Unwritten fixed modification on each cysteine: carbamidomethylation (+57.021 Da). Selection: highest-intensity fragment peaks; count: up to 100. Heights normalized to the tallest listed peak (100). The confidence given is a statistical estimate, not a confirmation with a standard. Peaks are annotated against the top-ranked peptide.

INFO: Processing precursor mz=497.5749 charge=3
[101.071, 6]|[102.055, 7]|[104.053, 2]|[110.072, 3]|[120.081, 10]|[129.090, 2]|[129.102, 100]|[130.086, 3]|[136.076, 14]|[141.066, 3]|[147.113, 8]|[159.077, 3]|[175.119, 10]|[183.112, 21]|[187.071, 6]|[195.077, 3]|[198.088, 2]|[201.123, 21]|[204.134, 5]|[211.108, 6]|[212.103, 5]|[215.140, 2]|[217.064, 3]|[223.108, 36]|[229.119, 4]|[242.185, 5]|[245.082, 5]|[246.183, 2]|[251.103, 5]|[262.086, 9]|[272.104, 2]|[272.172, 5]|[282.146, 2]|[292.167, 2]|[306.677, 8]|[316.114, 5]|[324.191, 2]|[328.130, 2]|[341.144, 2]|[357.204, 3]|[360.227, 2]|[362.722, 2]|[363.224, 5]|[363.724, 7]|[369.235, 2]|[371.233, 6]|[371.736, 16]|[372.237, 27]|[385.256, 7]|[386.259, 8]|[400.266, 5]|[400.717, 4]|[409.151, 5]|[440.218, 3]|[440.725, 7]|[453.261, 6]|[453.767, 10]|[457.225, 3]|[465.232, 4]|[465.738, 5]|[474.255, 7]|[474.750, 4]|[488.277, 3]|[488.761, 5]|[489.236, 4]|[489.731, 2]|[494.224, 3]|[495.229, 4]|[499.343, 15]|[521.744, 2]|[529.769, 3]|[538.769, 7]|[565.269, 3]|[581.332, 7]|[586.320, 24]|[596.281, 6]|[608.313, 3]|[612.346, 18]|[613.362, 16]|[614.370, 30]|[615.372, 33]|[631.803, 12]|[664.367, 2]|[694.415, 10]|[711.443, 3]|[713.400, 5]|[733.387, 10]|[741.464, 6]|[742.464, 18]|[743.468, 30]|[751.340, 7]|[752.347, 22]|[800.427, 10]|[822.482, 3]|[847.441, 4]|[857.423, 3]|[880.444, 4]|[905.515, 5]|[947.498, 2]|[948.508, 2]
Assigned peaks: 175.12 -> y1; 272.17 -> y2; 400.27 -> y3; 612.35 -> y5; 306.68 -> y5++; 713.40 -> y6; 357.20 -> y6++; 800.43 -> y7; 400.72 -> y7++; 947.50 -> y8; 474.26 -> y8++; 538.77 -> y9++; 596.28 -> y10++; 631.80 -> y11++; 229.12 -> b2; 465.74 -> y8-NH3++; 529.77 -> y9-H2O++; 211.11 -> b2-H2O; 282.15 -> b3-H2O; 102.06 -> a1; 201.12 -> a2; 120.08 -> imm(F); 948.51 -> y8 isotope
Candidate sequences:
  EVADEFSTPDKPR	99%
PTMs: none
Explained intensity: 19%
Cleavages seen: 10 of 12
Neutral mass: 1489.703 Da
Residues whose order the peaks leave open: E1-V2, P9-D10
Likely also present: M[Oxidation]NFPENVK [z=2] - 147.11 -> y1; 246.18 -> y2; 262.09 -> b2; 360.23 -> y3; 409.15 -> b3; 586.32 -> y5; 733.39 -> y6

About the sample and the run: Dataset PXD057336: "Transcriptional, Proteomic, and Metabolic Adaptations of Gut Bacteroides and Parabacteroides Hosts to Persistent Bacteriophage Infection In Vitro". Cleavage enzyme: trypsin. The fragmentation method was HCD, and the measurements were made on Orbitrap Exploris 480.